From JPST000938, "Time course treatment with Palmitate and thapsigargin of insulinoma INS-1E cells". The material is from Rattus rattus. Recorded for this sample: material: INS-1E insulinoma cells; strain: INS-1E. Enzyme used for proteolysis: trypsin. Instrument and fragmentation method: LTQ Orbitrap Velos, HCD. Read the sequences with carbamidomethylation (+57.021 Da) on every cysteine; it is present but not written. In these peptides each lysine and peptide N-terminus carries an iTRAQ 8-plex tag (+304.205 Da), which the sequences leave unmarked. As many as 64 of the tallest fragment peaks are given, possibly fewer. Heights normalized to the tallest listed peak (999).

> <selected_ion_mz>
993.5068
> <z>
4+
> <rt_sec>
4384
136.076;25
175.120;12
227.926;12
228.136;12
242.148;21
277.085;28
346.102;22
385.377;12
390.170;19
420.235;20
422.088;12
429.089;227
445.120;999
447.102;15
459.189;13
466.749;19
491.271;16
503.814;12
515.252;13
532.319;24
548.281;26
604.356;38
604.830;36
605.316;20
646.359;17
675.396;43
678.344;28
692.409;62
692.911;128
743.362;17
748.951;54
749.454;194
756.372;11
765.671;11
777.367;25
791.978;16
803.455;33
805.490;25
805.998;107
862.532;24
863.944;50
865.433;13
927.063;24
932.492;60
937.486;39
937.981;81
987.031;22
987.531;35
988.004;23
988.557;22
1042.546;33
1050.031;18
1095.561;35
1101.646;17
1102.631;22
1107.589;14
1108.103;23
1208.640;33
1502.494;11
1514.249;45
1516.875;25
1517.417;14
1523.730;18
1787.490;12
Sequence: DALAQEYLM[Oxidation]ECIIQVFPDEFHLQTLNPFLR
Assignment confidence: 99%
Mods: oxidation on M9
Chemical formula: C174[13C]7H276N43[15N]O52S2
Precursor mass error: +0.7 ppm
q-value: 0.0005
Protein match: Vacuolar protein sorting-associated protein 35 (Vps35, A0A8I6AI89)
Location: 255-284
Residues whose order the peaks leave open: M9-I12, I13-Q14, P17-H21, Q23-L25, P27-L29
Ions assigned:
imm(Y) 136.076
y1 175.120
b1 420.235
b2 491.271
y4 532.319
b3 604.356
y5 646.359
b4 675.396
b5 803.455
y14^2 863.944
b6 932.492
y15^2 937.486
y15^2 iso1 937.981
y16^2 987.031
y16^2 iso1 987.531
y8 988.557
y17-NH3^2 1042.546
b7 1095.561
y9 1101.646
y9 iso1 1102.631
y18^2 1107.589
y18^2 iso1 1108.103
b8 1208.640